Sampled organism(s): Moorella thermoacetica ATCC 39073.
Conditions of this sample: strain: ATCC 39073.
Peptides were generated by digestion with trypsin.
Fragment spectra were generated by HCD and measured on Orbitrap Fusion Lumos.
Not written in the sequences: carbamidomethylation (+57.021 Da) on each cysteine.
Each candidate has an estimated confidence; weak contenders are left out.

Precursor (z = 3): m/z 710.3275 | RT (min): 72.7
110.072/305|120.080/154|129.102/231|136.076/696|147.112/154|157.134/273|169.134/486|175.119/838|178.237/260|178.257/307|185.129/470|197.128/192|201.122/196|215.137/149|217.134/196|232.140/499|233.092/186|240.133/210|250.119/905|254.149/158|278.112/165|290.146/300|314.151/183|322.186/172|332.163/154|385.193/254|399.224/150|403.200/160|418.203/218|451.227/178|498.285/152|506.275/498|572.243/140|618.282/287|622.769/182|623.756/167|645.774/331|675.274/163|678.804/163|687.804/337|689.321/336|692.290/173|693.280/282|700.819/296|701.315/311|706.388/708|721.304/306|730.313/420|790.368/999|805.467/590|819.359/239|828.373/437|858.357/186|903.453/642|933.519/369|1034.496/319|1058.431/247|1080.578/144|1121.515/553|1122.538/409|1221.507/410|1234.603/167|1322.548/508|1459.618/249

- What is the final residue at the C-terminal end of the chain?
  Arginine, R.

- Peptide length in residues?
  A total of 17 residues.

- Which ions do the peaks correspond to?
  imm. H 110.072, imm. F 120.080, imm. Y 136.076, y1+ 175.119, a2+ 250.119, b2+ 278.112, y2+ 322.186, y3+ 451.227, y11-H2O++ 721.304, y11++ 730.313, y13-H2O++ 819.359, y13++ 828.373, y6+ 858.357, y8+ 1058.431, y9+ 1221.507, y10+ 1322.548, y11+ 1459.618

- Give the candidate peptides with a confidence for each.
  NYPVPVHTYAEYEDEFR
Est. probability: 99%

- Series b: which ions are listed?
  b2.

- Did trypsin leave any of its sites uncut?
  It has none.

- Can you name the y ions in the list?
  y1, y2, y3, y6, y8, y9, y10, y11 and y13.